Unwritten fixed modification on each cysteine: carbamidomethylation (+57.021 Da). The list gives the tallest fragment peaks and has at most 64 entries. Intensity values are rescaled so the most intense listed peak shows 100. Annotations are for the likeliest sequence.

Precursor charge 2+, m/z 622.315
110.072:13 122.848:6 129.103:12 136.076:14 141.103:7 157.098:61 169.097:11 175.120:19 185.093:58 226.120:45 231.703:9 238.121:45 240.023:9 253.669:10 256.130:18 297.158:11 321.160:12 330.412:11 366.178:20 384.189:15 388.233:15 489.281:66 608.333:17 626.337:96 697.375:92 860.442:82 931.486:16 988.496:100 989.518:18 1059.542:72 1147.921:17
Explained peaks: 175.12 is y1, 388.23 is y3, 489.28 is y4, 626.34 is y5, 697.38 is y6, 860.44 is y7, 931.49 is y8, 988.50 is y9, 1059.54 is y10, 185.09 is b2, 256.13 is b3, 384.19 is b5, 608.33 is y5-H2O, 238.12 is b3-H2O, 366.18 is b5-H2O, 157.10 is a2, 141.10 is int PA-CO, 169.10 is int PA, 226.12 is int PAG, 297.16 is int PAGA, 110.07 is imm H, 136.08 is imm Y
Candidate peptides:
* SPAGAYAHTVNR (99%)
Mods: none
Formula: C53H82N18O17
Calculated mass: 1242.6105 Da
From protein: Alkaline phosphatase, germ cell type (ALPG, P10696)
Organism: Homo sapiens
Neutral mass: 1242.615 Da
Order taken from the database: S1-P2, V10-N11

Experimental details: The sample was prepared from Homo sapiens. Tandem mass spectra were obtained by HCD.